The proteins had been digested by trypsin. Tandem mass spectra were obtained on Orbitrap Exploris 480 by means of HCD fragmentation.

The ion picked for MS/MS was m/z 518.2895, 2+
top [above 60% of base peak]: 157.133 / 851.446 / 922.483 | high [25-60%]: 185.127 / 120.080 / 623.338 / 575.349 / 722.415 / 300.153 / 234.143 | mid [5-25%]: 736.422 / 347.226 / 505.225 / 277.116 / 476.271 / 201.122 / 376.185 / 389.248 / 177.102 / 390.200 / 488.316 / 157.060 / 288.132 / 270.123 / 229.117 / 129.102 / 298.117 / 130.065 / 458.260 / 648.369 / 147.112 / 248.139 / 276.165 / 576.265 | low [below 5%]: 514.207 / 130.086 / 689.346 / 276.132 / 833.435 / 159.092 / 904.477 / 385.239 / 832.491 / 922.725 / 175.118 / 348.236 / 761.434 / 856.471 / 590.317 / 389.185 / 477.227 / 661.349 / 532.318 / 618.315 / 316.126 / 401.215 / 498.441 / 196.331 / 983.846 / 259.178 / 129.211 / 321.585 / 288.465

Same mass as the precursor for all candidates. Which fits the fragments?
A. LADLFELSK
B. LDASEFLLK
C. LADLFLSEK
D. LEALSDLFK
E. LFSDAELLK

Answer: A (LADLFELSK). Compare the matched b and y ions: 11 for A, 5 for B, 8 for C, 3 for D and 2 for E.

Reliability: 99%
Fragment assignments:
| m/z | ion |
|---|---|
| 157.133 | a2 |
| 851.446 | y7 |
| 922.483 | y8 |
| 185.127 | b2 |
| 120.080 | immonium F |
| 623.338 | y5 |
| 300.153 | b3 |
| 234.143 | y2 |
| 736.422 | y6 |
| 347.226 | y3 |
| 505.225 | int DLFE |
| 277.116 | int FE |
| 476.271 | y4 |
| 201.122 | int LS |
| 376.185 | int DLF |
| 390.200 | int LFE |
| 229.117 | int DL |
| 129.102 | y1-H2O |
| 458.260 | y4-H2O |
| 147.112 | y1 |
| 130.086 | y1-NH3 |
| 689.346 | b6 |
| 833.435 | y7-H2O |
| 904.477 | y8-H2O |
| 661.349 | a6 |